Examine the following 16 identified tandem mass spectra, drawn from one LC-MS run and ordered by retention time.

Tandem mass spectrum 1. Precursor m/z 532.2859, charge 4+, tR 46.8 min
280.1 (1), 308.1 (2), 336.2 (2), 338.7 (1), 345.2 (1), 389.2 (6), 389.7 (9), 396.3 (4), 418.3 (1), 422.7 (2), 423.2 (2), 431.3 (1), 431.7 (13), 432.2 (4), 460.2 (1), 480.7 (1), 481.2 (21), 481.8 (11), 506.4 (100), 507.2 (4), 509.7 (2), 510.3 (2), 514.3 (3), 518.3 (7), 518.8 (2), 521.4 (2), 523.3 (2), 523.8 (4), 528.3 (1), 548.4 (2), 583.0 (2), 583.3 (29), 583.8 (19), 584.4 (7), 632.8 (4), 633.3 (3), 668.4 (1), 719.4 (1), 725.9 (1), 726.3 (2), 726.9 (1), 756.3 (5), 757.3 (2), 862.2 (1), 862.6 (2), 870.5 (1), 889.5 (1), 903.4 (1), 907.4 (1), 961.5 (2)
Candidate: [+304.2071]-DGAQDAVPAGAGAARPEIR (90%)
Modified residues: a TMTpro tag on the N-terminus | Formula: C83[13C]7H149N27[15N]2O30 | Monoisotopic mass: 2125.1201 Da | Intensity explained: 27% | Measured neutral mass: 2125.114 Da | Residues the ladder does not order: D1-Q4, D5-A6, P8-R15, P16-R19
Labelled peaks: y12³⁺ = 389.7 | b6²⁺ = 431.7 | b7²⁺ = 481.2 | y4 = 514.3 | y12²⁺ = 583.3 | y13²⁺ = 632.8 | y15²⁺ = 726.3

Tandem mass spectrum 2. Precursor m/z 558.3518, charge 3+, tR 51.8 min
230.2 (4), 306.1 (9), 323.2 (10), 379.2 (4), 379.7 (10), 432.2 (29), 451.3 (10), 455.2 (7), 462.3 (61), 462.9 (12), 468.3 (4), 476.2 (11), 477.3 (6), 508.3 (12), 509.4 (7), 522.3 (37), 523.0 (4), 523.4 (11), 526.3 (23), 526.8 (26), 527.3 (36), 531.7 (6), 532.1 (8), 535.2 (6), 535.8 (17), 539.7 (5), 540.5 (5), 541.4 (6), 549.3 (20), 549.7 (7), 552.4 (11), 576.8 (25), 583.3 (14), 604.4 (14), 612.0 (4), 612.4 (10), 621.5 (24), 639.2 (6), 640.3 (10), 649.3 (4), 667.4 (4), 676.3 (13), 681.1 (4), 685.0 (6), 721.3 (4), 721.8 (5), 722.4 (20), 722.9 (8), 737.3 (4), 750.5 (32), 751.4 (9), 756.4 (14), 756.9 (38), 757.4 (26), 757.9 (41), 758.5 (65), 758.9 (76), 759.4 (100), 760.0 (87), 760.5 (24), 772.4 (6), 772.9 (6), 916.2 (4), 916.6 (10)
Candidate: [+304.2071]-AK[+304.2071]DELGK[+304.2071] (90%)
Modified residues: a TMTpro tag on the N-terminus, a TMTpro tag on K2 and a TMTpro tag on K7 | Formula: C56[13C]21H132N12[15N]6O21 | Monoisotopic mass: 1672.0341 Da | Intensity explained: 21% | Measured neutral mass: 1672.034 Da | Residues the ladder does not order: K2-D3
Labelled peaks: y1 = 451.3 | b3²⁺ = 462.3 | y2 = 508.3 | b4²⁺ = 527.3 | precursor-H2O³⁺ = 552.4 | b5²⁺ = 583.3 | y3-NH3 = 604.4 | b6²⁺ = 612.4 | y3 = 621.5 | y6²⁺ = 649.3 | y4 = 750.5 | y4+i = 751.4

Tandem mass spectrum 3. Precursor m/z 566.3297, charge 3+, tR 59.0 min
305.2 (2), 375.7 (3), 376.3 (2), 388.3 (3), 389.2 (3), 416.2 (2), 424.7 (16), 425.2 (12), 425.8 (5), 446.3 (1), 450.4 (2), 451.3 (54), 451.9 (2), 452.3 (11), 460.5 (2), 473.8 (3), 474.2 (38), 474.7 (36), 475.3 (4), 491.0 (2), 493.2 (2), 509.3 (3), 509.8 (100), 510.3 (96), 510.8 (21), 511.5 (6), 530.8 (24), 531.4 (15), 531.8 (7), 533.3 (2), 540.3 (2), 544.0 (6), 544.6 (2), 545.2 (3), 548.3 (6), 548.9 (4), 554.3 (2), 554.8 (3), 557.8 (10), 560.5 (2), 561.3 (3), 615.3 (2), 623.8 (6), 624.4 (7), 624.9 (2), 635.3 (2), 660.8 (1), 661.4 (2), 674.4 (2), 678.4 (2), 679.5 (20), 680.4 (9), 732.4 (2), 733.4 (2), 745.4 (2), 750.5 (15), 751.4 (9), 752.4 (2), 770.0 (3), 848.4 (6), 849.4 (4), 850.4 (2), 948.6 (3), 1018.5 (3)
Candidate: [+304.2071]-ATDANAVALDK[+304.2071] (99%)
Modified residues: a TMTpro tag on the N-terminus and a TMTpro tag on K11 | Formula: C61[13C]14H127N15[15N]4O24 | Monoisotopic mass: 1695.9652 Da | Intensity explained: 44% | Measured neutral mass: 1695.967 Da | Residues the ladder does not order: A1-A6, L9-D10
Labelled peaks: y4²⁺ = 375.7 | b6²⁺ = 424.7 | y1 = 451.3 | b7²⁺ = 474.2 | b8²⁺ = 509.8 | y2-H2O = 548.3 | y3 = 679.5 | y3+i = 680.4 | y4 = 750.5 | y4+i = 751.4 | b6 = 848.4 | b8 = 1018.5

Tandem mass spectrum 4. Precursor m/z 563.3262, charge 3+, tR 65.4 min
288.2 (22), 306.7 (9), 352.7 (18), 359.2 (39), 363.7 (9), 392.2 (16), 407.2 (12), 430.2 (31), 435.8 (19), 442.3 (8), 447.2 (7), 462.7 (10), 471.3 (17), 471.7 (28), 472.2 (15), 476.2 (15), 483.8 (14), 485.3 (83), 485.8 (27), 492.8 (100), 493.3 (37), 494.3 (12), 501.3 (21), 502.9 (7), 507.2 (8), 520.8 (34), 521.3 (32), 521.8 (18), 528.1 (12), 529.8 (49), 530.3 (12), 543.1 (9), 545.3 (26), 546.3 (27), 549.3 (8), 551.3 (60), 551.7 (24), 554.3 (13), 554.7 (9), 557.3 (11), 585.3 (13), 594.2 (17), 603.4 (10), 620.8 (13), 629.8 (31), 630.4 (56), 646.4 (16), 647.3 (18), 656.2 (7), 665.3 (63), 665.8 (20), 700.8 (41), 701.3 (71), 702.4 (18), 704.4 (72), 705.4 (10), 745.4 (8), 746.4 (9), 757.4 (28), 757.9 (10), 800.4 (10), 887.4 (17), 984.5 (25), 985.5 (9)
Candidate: [+304.2071]-AAVGTPSVAEAAALR (99%)
Modified residues: a TMTpro tag on the N-terminus | Formula: C67[13C]7H127N19[15N]2O23 | Monoisotopic mass: 1686.9589 Da | Intensity explained: 61% | Measured neutral mass: 1686.957 Da | Residues the ladder does not order: A1-A2
Labelled peaks: y2 = 288.2 | y3 = 359.2 | y4 = 430.2 | b2 = 447.2 | b8-H2O²⁺ = 485.3 | y10²⁺ = 492.8 | y5 = 501.3 | b9-H2O²⁺ = 520.8 | b9²⁺ = 529.8 | b3 = 546.3 | precursor-H2O³⁺ = 557.3 | b4-H2O or b10-H2O²⁺ = 585.3 | b10²⁺ = 594.2 | b4 = 603.4 | b11²⁺ = 629.8 | y6 = 630.4 | b12-H2O²⁺ = 656.2 | b12²⁺ = 665.3 | b13²⁺ = 700.8 | y7 = 701.3 | y7+i = 702.4 | b5 = 704.4 | b5+i = 705.4 | b14²⁺ = 757.4 | y8 = 800.4 | y9 = 887.4 | y10 = 984.5 | y10+i = 985.5

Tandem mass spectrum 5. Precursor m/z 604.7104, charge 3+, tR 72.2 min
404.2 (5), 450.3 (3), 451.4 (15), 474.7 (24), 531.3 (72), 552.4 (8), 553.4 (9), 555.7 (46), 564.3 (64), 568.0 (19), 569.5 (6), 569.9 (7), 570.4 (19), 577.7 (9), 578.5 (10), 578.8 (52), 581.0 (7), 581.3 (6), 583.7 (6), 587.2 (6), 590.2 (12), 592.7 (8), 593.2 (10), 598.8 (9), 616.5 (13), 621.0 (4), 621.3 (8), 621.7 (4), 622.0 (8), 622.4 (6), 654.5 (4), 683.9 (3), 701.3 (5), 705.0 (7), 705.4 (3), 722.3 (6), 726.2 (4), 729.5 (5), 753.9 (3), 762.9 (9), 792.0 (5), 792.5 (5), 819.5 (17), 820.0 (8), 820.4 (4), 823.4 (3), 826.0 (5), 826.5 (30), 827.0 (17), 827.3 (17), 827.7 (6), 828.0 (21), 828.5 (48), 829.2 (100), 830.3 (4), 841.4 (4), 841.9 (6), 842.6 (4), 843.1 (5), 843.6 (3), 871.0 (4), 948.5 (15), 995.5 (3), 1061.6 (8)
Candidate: [+304.2071]-VLVLATANRPGQLR (90%)
Modified residues: a TMTpro tag on the N-terminus | Formula: C74[13C]7H143N23[15N]2O21 | Monoisotopic mass: 1811.1066 Da | Intensity explained: 12% | Measured neutral mass: 1811.109 Da | Residues the ladder does not order: L2-V3, A5-R9, P10-Q12
Labelled peaks: b1 = 404.2 | y5-H2O = 552.4 | y5-NH3 = 553.4 | y5 = 570.4 | b3 = 616.5 | b9²⁺ = 622.0 | y13²⁺ = 705.0 | b4 = 729.5 | b12²⁺ = 762.9 | b13²⁺ = 819.5

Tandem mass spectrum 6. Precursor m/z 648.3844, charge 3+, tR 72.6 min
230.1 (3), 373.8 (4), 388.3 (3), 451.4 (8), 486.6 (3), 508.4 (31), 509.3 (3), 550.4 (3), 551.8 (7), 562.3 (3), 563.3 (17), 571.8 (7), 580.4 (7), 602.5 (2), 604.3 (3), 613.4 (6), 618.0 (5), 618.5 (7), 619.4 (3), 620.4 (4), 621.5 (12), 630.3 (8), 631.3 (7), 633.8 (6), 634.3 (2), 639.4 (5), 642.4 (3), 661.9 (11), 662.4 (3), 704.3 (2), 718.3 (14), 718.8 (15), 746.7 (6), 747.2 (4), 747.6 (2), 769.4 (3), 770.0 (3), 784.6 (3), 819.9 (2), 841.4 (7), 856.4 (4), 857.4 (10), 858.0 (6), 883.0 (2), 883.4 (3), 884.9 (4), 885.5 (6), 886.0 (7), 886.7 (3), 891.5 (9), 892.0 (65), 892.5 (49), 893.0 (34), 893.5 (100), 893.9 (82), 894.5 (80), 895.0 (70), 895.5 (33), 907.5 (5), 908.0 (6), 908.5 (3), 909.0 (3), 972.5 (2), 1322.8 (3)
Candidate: [+304.2071]-TGRPC[+57.0215]LLGYIGK[+304.2071] (90%)
Modified residues: a TMTpro tag on the N-terminus, carbamidomethylation on C5 and a TMTpro tag on K12 | Formula: C75[13C]14H149N19[15N]4O22S | Monoisotopic mass: 1942.1319 Da | Intensity explained: 14% | Measured neutral mass: 1942.131 Da | Residues the ladder does not order: G2-L7
Labelled peaks: y1 = 451.4 | y2 = 508.4 | y2+i = 509.3 | b7²⁺ = 551.8 | b8²⁺ = 580.4 | b3-NH3 = 602.5 | y3 = 621.5 | b9²⁺ = 661.9 | b10²⁺ = 718.8 | b11²⁺ = 747.2 | y11²⁺ = 769.4 | y4 = 784.6 | y5 = 841.4 | b9 = 1322.8

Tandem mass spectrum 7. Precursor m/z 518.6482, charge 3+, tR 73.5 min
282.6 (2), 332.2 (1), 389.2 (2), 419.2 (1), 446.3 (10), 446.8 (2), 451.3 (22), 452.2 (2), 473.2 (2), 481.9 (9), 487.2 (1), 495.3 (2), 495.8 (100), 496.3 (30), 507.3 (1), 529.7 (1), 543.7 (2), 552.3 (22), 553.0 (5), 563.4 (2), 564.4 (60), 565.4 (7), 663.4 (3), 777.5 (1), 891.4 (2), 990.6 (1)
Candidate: [+304.2071]-NPFNNVIK[+304.2071] (99%)
Modified residues: a TMTpro tag on the N-terminus and a TMTpro tag on K8 | Formula: C59[13C]14H118N14[15N]4O18 | Monoisotopic mass: 1552.9223 Da | Intensity explained: 78% | Measured neutral mass: 1552.923 Da | Residues the ladder does not order: P2-N5
Labelled peaks: b1 = 419.2 | y5²⁺ or b5²⁺ = 446.3 | y1 = 451.3 | y1+i = 452.2 | b6²⁺ = 495.8 | b7²⁺ = 552.3 | y2 = 564.4 | y2+i = 565.4 | b5 = 891.4 | b6 = 990.6

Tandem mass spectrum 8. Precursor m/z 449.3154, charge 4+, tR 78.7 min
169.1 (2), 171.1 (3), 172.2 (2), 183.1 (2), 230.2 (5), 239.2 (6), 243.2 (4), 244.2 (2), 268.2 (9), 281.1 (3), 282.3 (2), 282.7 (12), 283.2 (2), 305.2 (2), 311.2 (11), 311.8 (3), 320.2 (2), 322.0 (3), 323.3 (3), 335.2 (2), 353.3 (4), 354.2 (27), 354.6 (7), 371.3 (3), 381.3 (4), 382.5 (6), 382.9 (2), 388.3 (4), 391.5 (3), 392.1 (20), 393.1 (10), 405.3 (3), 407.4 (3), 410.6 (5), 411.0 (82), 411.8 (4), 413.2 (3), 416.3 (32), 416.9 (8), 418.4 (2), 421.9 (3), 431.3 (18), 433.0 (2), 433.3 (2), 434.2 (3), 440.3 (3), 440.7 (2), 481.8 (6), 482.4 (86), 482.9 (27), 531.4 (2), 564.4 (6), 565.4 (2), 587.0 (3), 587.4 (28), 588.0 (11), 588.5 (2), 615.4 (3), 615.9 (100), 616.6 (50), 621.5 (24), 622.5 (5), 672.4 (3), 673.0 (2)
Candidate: [+304.2071]-IIK[+304.2071]PLGLK[+304.2071] (99%)
Modified residues: a TMTpro tag on the N-terminus, a TMTpro tag on K3 and a TMTpro tag on K8 | Formula: C67[13C]21H155N13[15N]6O18 | Monoisotopic mass: 1793.2324 Da | Intensity explained: 44% | Measured neutral mass: 1793.232 Da | Residues the ladder does not order: I1-I2, P4-L5, L7-K8
Labelled peaks: y2²⁺ = 282.7 | y3²⁺ = 311.2 | y5²⁺ = 416.3 | b3²⁺ = 482.4 | b2 = 531.4 | y2 = 564.4 | y2+i = 565.4 | b5²⁺ = 587.4 | b6²⁺ = 615.9 | y3 = 621.5 | y3+i = 622.5

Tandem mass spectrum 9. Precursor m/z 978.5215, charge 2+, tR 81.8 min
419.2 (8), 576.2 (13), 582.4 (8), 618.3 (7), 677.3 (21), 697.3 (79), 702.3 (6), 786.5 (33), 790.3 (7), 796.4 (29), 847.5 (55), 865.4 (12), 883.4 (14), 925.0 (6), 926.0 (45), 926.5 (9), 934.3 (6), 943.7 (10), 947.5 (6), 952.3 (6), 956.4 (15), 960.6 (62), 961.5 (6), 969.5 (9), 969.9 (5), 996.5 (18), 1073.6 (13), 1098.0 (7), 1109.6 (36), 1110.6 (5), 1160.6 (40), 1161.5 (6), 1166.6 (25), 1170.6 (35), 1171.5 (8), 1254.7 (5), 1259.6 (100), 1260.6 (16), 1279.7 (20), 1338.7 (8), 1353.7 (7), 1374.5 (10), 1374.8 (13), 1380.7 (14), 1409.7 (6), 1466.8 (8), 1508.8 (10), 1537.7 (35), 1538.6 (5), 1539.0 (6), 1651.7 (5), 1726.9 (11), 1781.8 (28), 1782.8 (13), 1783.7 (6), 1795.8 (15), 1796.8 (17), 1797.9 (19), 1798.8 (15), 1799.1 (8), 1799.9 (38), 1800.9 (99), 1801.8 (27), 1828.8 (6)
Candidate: [+304.2071]-NYDVSLLGITGAGTDR (99%)
Modified residues: a TMTpro tag on the N-terminus | Formula: C78[13C]7H139N21[15N]2O29 | Monoisotopic mass: 1955.0285 Da | Intensity explained: 58% | Measured neutral mass: 1955.028 Da | Residues the ladder does not order: G11-A12, G13-D15
Labelled peaks: b1 = 419.2 | y6 = 576.2 | b2 = 582.4 | y7 = 677.3 | b3 = 697.3 | y8 = 790.3 | b4 = 796.4 | y9 = 847.5 | b5-H2O = 865.4 | b5 = 883.4 | y10 = 960.6 | y10+i = 961.5 | precursor-H2O²⁺ = 969.5 | b6 = 996.5 | y11 = 1073.6 | b7 = 1109.6 | b7+i = 1110.6 | y12 = 1160.6 | y12+i = 1161.5 | b8 = 1166.6 | y13 = 1259.6 | y13+i = 1260.6 | b9 = 1279.7 | y14 = 1374.8 | b10 = 1380.7 | b12 = 1508.8 | y15 = 1537.7 | y15+i = 1538.6 | b15 = 1781.8 | b15+i = 1782.8

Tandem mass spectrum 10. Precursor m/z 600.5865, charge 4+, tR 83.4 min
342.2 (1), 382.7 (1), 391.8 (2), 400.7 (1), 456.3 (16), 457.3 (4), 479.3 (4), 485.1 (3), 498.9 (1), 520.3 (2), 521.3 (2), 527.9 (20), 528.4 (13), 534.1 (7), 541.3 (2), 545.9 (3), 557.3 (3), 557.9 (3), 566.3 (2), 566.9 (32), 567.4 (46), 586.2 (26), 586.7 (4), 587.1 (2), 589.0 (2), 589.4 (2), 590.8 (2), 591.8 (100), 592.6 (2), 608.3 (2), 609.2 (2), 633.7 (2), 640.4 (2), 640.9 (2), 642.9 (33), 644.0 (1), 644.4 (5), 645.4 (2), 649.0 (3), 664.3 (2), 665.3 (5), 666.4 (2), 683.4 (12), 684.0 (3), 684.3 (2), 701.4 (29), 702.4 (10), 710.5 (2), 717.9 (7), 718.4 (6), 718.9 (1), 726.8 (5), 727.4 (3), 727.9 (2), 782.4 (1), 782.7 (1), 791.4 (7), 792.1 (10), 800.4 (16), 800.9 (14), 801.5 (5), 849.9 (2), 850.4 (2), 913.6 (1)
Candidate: [+304.2071]-LLEHPDVSAVSFVGSTPIAR (90%)
Modified residues: a TMTpro tag on the N-terminus | Formula: C102[13C]7H176N26[15N]2O32 | Monoisotopic mass: 2398.3181 Da | Intensity explained: 32% | Measured neutral mass: 2398.317 Da | Residues the ladder does not order: L1-A9, V10-S11, P17-R20
Labelled peaks: y4 = 456.3 | y4+i = 457.3 | y5 = 557.3 | y11²⁺ = 567.4 | y6 = 644.4 | y6+i = 645.4 | b10²⁺ or y7-H2O = 683.4 | y7 = 701.4 | y7+i = 702.4 | b11²⁺ = 726.8 | y8 = 800.4 | b12²⁺ = 800.9 | b13²⁺ = 849.9

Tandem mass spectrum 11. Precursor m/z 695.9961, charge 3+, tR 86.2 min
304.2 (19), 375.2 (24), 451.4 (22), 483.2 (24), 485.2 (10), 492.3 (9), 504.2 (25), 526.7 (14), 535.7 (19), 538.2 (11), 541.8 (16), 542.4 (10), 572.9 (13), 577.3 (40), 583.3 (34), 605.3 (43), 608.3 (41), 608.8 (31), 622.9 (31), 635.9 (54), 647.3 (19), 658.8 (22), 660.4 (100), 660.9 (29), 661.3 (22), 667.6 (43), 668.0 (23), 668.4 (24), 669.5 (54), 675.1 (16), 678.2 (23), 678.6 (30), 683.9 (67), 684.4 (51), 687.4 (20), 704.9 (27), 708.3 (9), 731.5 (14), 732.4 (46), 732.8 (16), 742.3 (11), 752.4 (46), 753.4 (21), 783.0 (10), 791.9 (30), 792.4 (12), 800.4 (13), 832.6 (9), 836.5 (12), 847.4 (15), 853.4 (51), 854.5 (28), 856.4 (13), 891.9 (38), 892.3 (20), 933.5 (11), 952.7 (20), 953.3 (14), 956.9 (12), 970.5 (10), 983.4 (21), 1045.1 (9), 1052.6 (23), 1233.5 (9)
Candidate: [+304.2071]-FDWTESYTFTEAER (99%)
Modified residues: a TMTpro tag on the N-terminus | Formula: C89[13C]7H133N19[15N]2O31 | Monoisotopic mass: 2084.9652 Da | Intensity explained: 28% | Measured neutral mass: 2084.966 Da | Residues the ladder does not order: F1-E5, S6-Y7, E13-R14
Labelled peaks: y2 = 304.2 | y3 = 375.2 | y4 = 504.2 | y5 = 605.3 | b8²⁺ = 668.0 | b9-H2O²⁺ = 732.4 | y6 = 752.4 | b10-H2O²⁺ = 783.0 | b10²⁺ = 791.9 | b4-H2O = 836.5 | b11-H2O²⁺ = 847.4 | y7 = 853.4 | b11²⁺ = 856.4 | b12²⁺ = 891.9 | b5 = 983.4 | b6-H2O = 1052.6 | b7 = 1233.5

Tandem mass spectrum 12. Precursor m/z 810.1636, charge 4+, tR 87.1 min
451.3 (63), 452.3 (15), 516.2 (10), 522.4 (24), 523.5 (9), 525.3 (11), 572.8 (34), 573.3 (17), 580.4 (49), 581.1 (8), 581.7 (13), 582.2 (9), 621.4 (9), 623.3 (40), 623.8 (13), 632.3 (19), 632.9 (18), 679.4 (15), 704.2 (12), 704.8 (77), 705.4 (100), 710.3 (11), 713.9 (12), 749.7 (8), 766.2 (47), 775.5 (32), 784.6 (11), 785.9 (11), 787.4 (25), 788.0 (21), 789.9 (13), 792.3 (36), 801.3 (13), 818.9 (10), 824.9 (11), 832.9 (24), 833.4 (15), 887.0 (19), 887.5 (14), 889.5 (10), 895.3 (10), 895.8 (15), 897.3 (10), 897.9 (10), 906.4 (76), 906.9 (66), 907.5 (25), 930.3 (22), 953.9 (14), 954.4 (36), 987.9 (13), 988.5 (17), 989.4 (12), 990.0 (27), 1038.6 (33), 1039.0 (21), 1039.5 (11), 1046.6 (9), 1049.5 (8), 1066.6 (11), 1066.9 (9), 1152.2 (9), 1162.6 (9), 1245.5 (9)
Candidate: [+304.2071]-INDDEGTITYFDSENIGIAVDAEK[+304.2071] (90%)
Modified residues: a TMTpro tag on the N-terminus and a TMTpro tag on K24 | Formula: C129[13C]14H223N29[15N]4O51 | Monoisotopic mass: 3236.6222 Da | Intensity explained: 28% | Measured neutral mass: 3236.625 Da | Residues the ladder does not order: I1-I8, S13-I16, G17-V20, D21-A22
Labelled peaks: y1 = 451.3 | y1+i = 452.3 | y2 = 580.4 | y4 = 766.2 | y12²⁺ = 775.5 | y13²⁺ = 832.9 | y14²⁺ = 906.4 | y15²⁺ = 987.9 | y16²⁺ = 1038.6 | b7 or y7 = 1049.5 | b16²⁺ = 1066.6 | b8 = 1162.6 | b9-H2O = 1245.5

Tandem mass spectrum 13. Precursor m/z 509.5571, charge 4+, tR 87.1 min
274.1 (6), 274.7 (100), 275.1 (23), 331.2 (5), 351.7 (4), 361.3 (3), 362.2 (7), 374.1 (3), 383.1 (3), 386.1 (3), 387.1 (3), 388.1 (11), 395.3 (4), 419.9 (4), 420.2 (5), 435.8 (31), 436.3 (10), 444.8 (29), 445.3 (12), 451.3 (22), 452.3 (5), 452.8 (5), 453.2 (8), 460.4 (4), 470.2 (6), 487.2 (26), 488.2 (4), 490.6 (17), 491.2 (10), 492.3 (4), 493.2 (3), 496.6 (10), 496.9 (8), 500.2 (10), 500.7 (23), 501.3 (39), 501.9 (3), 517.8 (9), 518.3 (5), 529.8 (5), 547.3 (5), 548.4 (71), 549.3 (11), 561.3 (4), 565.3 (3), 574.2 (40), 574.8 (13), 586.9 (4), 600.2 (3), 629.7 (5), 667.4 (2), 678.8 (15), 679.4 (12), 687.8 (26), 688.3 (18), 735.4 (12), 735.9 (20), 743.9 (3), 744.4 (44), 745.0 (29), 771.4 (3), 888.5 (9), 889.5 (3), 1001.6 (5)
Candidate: [+304.2071]-LNLGSVIGNSDLPK[+304.2071] (90%)
Modified residues: a TMTpro tag on the N-terminus and a TMTpro tag on K14 | Formula: C78[13C]14H157N19[15N]4O27 | Monoisotopic mass: 2034.1970 Da | Intensity explained: 50% | Measured neutral mass: 2034.199 Da | Residues the ladder does not order: L1-G4, S5-V6, S10-D11
Labelled peaks: y2²⁺ = 274.7 | y1 = 451.3 | y1+i = 452.3 | b7²⁺ = 501.3 | y7²⁺ = 517.8 | b8²⁺ = 529.8 | y2 = 548.4 | y2+i = 549.3 | y8²⁺ = 574.2 | b9²⁺ = 586.9 | y10²⁺ = 667.4 | b11-H2O²⁺ = 678.8 | b11²⁺ = 687.8 | b12-H2O²⁺ = 735.4 | b12²⁺ = 744.4 | b5-H2O = 771.4 | b6 = 888.5 | b6+i = 889.5 | b7 = 1001.6

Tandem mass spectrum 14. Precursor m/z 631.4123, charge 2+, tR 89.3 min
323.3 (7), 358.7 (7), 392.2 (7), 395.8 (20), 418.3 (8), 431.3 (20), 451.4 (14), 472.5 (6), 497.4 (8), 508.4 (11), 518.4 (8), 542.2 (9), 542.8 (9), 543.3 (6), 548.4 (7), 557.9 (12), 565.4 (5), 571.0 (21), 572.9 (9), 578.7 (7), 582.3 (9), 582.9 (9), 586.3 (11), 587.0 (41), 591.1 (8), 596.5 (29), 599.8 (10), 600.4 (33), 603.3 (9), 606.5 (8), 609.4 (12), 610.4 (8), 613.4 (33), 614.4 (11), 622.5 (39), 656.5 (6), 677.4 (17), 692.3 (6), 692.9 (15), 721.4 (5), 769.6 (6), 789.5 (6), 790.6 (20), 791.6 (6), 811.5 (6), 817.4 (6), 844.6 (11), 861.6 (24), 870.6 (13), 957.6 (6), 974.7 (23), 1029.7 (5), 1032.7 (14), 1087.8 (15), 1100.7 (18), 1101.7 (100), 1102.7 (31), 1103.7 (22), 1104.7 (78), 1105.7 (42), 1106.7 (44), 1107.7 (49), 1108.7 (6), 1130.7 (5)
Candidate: [+304.2071]-STLALALLR (90%)
Modified residues: a TMTpro tag on the N-terminus | Formula: C51[13C]7H105N13[15N]2O15 | Monoisotopic mass: 1260.8090 Da | Intensity explained: 18% | Measured neutral mass: 1260.810 Da | Residues the ladder does not order: none
Labelled peaks: b1 = 392.2 | y4 = 472.5 | b3 = 606.5 | precursor-H2O²⁺ = 622.5 | y6 = 656.5 | b4 = 677.4 | y7 = 769.6 | b5 = 790.6 | b5+i = 791.6 | b6 = 861.6 | y8 = 870.6 | b7-NH3 = 957.6 | b7 = 974.7 | b8 = 1087.8

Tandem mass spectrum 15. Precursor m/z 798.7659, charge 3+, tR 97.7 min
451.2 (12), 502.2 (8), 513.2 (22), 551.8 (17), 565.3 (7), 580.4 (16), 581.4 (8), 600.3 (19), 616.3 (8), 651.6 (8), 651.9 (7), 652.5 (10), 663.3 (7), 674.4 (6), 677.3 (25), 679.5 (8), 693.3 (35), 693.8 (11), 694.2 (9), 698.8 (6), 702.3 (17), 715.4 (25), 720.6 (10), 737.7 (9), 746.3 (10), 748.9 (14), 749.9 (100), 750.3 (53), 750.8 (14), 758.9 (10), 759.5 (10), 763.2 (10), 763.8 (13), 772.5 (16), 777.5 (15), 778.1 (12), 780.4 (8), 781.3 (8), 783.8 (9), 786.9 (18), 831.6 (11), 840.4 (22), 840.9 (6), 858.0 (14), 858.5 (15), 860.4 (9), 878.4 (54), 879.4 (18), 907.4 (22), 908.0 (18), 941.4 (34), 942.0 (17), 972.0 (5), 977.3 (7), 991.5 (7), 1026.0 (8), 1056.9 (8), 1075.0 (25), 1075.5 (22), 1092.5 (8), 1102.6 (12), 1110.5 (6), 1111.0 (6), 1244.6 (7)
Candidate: [+304.2071]-AVGSLVDGVEATLYDSPAVAR (90%)
Modified residues: a TMTpro tag on the N-terminus | Formula: C99[13C]7H173N25[15N]2O35 | Monoisotopic mass: 2393.2763 Da | Intensity explained: 45% | Measured neutral mass: 2393.276 Da | Residues the ladder does not order: A1-V9, P17-V19
Labelled peaks: y5 = 513.2 | y6 = 600.3 | b10²⁺ = 616.3 | b11²⁺ = 651.9 | b12-H2O²⁺ = 693.3 | b12²⁺ = 702.3 | y7 = 715.4 | b13-H2O²⁺ = 749.9 | b13²⁺ = 758.9 | b6 or b14-H2O²⁺ = 831.6 | b14²⁺ = 840.4 | y8-H2O = 860.4 | y8 = 878.4 | y8+i = 879.4 | b16²⁺ = 941.4 | y9 = 991.5 | b19²⁺ = 1075.0 | y10 = 1092.5 | b9 = 1102.6 | b20²⁺ = 1110.5

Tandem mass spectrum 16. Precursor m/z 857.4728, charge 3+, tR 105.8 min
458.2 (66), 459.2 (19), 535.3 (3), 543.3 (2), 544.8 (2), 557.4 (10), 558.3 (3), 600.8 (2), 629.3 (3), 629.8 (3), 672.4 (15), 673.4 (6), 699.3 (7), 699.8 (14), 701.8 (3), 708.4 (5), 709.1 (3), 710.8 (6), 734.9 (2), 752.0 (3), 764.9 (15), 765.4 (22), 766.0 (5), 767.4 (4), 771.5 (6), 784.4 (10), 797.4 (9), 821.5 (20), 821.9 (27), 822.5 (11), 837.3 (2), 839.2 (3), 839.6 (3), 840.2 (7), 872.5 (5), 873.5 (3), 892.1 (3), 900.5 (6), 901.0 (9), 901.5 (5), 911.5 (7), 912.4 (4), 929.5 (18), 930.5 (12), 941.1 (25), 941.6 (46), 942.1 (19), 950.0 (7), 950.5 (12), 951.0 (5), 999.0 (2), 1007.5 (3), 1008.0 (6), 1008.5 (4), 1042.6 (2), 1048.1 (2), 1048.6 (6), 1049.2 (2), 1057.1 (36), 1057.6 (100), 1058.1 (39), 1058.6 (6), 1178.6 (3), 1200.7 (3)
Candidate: [+304.2071]-TEPEIAAALGSALLGTVDVPGER (90%)
Modified residues: a TMTpro tag on the N-terminus | Formula: C106[13C]7H189N27[15N]2O38 | Monoisotopic mass: 2569.3924 Da | Intensity explained: 51% | Measured neutral mass: 2569.397 Da | Residues the ladder does not order: T1-E2, P3-L9, G10-L13, P20-R23
Labelled peaks: y4 = 458.2 | y4+i = 459.2 | b2 = 535.3 | y5 = 557.4 | y5+i = 558.3 | y6 = 672.4 | y6+i = 673.4 | b13²⁺ = 765.4 | y7 = 771.5 | b14²⁺ = 821.9 | y8 = 872.5 | y8+i = 873.5 | b16²⁺ = 901.0 | y9 = 929.5 | y9+i = 930.5 | b17-H2O²⁺ = 941.1 | b17²⁺ = 950.5 | y10 = 1042.6 | b19²⁺ = 1057.6 | b9 = 1200.7

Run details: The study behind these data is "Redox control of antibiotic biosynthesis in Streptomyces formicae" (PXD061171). The sample was prepared from Streptomyces formicae. The study examines how the formicamycin biosynthetic gene cluster in Streptomyces formicae is regulated by its pathway-specific regulators, including the redox-sensitive MarR-family repressor ForJ. Whole-cell proteomics compared wild type with a forJ deletion mutant grown on solid medium, using TMT16plex multiplexing with high-pH reversed-phase fractionation. Conditions of this sample: material: whole-cell biomass; medium: SFM agar; time: 5 days growth. The digestion used trypsin. Precursors were fragmented using CID; instrument: Orbitrap Eclipse. Fragment masses are of low resolution, good to about 0.5 m/z.